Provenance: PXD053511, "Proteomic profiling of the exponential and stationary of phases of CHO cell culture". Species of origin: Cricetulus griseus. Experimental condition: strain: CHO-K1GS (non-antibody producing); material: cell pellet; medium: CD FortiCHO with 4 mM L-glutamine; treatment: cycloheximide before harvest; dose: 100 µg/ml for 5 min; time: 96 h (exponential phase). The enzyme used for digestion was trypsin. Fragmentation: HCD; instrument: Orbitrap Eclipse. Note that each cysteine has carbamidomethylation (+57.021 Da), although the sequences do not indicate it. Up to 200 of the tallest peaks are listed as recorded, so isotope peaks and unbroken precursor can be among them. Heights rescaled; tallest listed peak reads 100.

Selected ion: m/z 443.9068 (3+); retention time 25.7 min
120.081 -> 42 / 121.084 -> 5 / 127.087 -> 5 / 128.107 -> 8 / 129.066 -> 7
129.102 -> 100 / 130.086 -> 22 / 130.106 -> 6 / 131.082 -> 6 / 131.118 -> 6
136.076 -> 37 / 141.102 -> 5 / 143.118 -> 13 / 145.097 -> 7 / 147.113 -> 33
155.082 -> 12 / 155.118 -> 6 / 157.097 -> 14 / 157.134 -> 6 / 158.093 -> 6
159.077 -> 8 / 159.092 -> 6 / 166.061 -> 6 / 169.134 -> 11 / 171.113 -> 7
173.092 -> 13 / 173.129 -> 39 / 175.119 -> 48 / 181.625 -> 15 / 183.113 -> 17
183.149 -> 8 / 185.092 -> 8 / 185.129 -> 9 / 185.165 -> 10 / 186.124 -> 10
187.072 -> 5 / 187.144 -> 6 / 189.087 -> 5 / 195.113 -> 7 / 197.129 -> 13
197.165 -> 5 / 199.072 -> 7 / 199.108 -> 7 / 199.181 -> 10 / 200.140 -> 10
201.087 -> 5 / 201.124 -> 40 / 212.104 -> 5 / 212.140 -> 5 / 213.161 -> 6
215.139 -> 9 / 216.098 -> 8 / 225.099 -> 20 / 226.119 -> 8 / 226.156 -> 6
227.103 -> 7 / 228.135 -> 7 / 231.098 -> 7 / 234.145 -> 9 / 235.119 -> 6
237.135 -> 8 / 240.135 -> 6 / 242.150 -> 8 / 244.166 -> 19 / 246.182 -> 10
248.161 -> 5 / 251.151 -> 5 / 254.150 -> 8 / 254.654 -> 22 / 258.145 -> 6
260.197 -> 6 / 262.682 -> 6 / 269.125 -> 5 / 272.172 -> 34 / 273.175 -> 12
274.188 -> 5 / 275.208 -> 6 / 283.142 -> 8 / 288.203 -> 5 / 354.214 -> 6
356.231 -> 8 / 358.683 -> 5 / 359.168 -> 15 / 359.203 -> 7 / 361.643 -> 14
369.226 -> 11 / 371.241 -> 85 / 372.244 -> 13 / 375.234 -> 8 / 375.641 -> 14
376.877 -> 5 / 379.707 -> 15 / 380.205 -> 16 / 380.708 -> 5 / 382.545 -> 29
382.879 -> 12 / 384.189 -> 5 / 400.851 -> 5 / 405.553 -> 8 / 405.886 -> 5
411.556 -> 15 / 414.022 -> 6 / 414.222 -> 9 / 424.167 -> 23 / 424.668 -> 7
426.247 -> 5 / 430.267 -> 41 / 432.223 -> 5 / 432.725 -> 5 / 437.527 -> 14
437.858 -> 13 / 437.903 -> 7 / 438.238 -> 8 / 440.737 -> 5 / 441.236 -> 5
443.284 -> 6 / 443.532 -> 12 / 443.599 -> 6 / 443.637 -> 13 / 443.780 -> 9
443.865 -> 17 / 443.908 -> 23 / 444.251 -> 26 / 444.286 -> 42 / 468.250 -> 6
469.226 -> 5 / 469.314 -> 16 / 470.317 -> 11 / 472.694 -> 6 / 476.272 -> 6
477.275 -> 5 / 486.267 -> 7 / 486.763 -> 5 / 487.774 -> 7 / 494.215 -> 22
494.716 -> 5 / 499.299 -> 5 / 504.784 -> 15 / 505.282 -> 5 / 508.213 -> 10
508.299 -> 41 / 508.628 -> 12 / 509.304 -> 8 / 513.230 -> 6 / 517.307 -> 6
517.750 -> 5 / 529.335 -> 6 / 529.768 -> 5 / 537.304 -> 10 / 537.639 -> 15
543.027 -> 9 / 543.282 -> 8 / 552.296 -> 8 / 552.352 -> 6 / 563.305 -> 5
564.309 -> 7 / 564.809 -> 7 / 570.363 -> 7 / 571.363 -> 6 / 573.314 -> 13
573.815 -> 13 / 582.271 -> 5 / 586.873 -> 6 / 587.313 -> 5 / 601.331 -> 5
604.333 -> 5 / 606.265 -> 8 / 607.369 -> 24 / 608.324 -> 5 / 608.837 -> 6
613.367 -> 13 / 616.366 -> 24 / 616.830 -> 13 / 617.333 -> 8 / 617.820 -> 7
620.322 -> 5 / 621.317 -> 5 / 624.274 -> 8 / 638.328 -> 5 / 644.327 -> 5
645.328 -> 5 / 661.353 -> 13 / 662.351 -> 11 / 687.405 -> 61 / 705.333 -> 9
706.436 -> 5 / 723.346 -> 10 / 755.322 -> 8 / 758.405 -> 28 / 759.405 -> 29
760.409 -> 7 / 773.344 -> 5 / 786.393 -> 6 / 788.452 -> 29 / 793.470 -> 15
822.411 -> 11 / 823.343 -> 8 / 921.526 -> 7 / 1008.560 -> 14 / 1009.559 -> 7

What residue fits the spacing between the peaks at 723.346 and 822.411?
The gap equals 99.065 and corresponds to valine (V), which has a residue mass of 99.068.

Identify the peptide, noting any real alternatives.
PSHSQSVVHPVR
Confidence in the match: 99%

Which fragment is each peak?
371.241 y3; 175.119 y1; 508.299 y4; 382.545 y10^3; 607.369 y5; 443.908 p^3; 254.654 y4^2; 504.784 y9^2; 793.470 y7; 411.556 y11^3; 157.097 a2; 1008.560 y9; 616.830 y11^2; 573.815 y10^2 iso1; 372.244 y3 iso1; 573.314 y10^2; 382.879 y10^3 iso1; 822.411 b8; 723.346 b7; 186.124 y3^2; 705.333 b7-H2O; 617.333 y11^2 iso1; 606.265 b6-H2O; 185.092 b2; 624.274 b6; 438.238 p-H2O^3 iso1; 509.304 y4 iso1; 921.526 y8; 564.809 y10-H2O^2 iso1; 564.309 y10-H2O^2; 437.903 p-H2O^3; 1009.559 y9 iso1; 354.214 y3-NH3; 158.093 y1-NH3; 274.188 y2; 269.125 b5^2; 706.436 y6; 505.282 y9^2 iso1